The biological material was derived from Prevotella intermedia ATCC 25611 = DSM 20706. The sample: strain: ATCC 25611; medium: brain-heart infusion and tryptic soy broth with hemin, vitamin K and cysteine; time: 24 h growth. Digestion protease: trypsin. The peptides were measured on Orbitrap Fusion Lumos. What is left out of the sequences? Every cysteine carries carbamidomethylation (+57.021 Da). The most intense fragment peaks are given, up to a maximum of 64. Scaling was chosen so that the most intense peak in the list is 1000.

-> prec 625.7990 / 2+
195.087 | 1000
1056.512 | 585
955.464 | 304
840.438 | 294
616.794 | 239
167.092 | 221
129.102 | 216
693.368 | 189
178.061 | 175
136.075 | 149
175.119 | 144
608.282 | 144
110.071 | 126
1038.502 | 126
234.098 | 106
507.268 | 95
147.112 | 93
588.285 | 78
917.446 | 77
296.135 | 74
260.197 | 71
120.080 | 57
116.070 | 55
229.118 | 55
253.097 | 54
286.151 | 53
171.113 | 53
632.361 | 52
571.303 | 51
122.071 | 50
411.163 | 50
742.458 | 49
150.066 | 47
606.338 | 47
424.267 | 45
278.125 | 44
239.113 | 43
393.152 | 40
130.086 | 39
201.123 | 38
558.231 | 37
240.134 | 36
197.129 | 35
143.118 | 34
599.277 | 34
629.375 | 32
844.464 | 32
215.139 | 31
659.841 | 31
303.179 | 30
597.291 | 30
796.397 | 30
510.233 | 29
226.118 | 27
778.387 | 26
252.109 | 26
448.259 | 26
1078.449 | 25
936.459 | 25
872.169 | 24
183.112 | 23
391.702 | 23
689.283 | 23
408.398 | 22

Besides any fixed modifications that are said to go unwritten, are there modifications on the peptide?
The answer is no.

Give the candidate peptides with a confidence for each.
GHTDFSVGFQR, 0.99

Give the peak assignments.
imm H 110.071, imm F 120.080, a2 167.092, y1 175.119, b2 195.087, internal HT 239.113, b3-H2O 278.125, y2-NH3 286.151, b3 296.135, y2 303.179, b4-H2O 393.152, b4 411.163, y4 507.268, b5 558.231, y10-H2O²⁺ 588.285, y10²⁺ 597.291, y5 606.338, precursor-H2O²⁺ 616.794, y6 693.368, y7 840.438, y8 955.464, y9-H2O 1038.502, y9 1056.512

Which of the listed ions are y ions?
y1, y2, y4, y5, y6, y7, y8, y9 and y10.

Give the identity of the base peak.
mz=195.087; ion=b2; description=the first 2 residues (GH), charge 1+